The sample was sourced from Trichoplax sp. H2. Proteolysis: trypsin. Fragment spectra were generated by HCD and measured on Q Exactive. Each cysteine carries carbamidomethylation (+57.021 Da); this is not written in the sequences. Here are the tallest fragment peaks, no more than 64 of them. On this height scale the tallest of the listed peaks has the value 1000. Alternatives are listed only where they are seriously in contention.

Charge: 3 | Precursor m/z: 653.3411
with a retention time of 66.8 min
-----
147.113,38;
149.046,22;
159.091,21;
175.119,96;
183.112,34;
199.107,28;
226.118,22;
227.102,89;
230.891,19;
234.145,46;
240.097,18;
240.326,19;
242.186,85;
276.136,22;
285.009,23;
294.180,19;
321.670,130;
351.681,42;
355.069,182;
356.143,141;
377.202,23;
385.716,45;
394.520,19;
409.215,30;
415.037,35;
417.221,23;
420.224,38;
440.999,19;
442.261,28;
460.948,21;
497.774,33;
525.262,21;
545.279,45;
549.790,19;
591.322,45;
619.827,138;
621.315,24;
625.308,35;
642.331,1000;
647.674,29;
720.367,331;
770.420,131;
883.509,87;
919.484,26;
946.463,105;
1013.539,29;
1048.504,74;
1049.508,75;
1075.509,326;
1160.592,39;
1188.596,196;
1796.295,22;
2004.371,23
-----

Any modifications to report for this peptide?
No.

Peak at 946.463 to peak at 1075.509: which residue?
Delta = 129.046; match: glutamate (E) (residue mass 129.043).

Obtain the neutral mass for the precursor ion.
Neutral mass: 1957.001 Da; formula: (m/z − 1.00728) × 3.

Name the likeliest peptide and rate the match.
RVYATEPEELKPQQNR
Certainty: confident, 99%
Runners-up: n/a

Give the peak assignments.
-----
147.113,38 unassigned;
149.046,22 unassigned;
159.091,21 unassigned;
175.119,96 y1;
183.112,34 unassigned;
199.107,28 int EP-CO;
226.118,22 int PQ;
227.102,89 int EP;
230.891,19 unassigned;
234.145,46 unassigned;
240.097,18 unassigned;
240.326,19 unassigned;
242.186,85 int LK;
276.136,22 unassigned;
285.009,23 unassigned;
294.180,19 unassigned;
321.670,130 y5++;
351.681,42 b6-H2O++;
355.069,182 unassigned;
356.143,141 int EPE;
377.202,23 y6-NH3++;
385.716,45 y6++;
394.520,19 unassigned;
409.215,30 b7++;
415.037,35 unassigned;
417.221,23 y3;
420.224,38 unassigned;
440.999,19 unassigned;
442.261,28 y7++;
460.948,21 unassigned;
497.774,33 y8-H2O++;
525.262,21 unassigned;
545.279,45 y4;
549.790,19 unassigned;
591.322,45 b5;
619.827,138 y10++;
621.315,24 unassigned;
625.308,35 y5-NH3;
642.331,1000 y5;
647.674,29 precursor-NH3+++;
720.367,331 b6;
770.420,131 y6;
883.509,87 y7;
919.484,26 unassigned;
946.463,105 b8;
1013.539,29 unassigned;
1048.504,74 unassigned;
1049.508,75 unassigned;
1075.509,326 b9;
1160.592,39 a10;
1188.596,196 b10;
1796.295,22 unassigned;
2004.371,23 unassigned
-----

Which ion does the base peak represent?
Peak m/z 642.331 -> y5: the last 5 residues (PQQNR), charge 1+.

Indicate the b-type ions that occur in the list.
b5, b6, b7, b8, b9 and b10.

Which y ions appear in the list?
y1, y3, y4, y5, y6, y7 and y10.

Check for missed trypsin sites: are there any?
The sequence shows 1: after R1.